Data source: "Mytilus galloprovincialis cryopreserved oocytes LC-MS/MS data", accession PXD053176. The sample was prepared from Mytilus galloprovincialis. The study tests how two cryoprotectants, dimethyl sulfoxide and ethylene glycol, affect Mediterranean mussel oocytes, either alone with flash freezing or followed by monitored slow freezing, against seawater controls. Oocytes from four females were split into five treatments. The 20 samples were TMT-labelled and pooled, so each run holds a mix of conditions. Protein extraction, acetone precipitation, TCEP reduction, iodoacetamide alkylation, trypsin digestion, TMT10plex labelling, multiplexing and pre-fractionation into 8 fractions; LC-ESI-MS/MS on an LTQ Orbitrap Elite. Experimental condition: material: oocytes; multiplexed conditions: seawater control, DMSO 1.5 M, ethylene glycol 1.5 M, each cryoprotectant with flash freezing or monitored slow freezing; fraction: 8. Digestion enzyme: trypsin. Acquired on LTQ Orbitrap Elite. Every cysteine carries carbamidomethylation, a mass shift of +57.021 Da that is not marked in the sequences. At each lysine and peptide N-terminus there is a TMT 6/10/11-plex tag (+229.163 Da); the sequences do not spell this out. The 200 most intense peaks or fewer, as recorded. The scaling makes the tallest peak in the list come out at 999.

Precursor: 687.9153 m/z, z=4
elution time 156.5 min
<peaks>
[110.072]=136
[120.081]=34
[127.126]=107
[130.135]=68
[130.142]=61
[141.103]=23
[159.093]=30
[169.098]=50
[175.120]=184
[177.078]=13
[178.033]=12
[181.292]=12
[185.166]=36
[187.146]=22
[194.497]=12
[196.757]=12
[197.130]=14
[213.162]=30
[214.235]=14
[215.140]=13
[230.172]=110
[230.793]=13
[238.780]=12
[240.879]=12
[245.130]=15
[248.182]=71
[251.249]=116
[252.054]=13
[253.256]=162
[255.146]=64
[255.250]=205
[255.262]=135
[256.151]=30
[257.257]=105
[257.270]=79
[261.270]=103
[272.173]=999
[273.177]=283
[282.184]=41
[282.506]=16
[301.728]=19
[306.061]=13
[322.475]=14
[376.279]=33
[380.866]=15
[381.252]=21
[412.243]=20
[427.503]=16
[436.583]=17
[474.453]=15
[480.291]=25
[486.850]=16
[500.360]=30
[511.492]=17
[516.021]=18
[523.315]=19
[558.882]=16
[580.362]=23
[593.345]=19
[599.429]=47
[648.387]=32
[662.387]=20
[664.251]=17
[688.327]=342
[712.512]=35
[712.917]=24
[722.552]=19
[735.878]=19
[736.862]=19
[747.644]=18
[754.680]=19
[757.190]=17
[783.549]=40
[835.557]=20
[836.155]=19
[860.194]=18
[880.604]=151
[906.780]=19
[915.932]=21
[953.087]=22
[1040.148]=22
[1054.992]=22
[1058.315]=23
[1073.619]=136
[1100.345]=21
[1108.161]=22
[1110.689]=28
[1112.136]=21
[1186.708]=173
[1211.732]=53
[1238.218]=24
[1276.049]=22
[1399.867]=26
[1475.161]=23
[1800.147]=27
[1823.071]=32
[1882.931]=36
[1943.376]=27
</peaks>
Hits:
  GWKENLHTLTTEPALVLVLR	99%
Modified residues: only the fixed ones | Calculated mass: 2747.6104 Da | Matched intensity: 28% | Cleavages seen: 13 of 19 | Species: Mytilus galloprovincialis
Peak annotations: immonium H 110.07, tag reporter 127.13, tag reporter 130.14, tag reporter 130.14, immonium W 159.09, y1 175.12, whole tag 230.17, internal PAL 282.18, internal PALV 381.25, b4++ 480.29, y4 500.36, y5 599.43, b7++ 662.39, y6 712.51, b8++ 712.92, y7 783.55, y8 880.60, b5 1073.62, y10 1110.69, b6 1186.71, y11 1211.73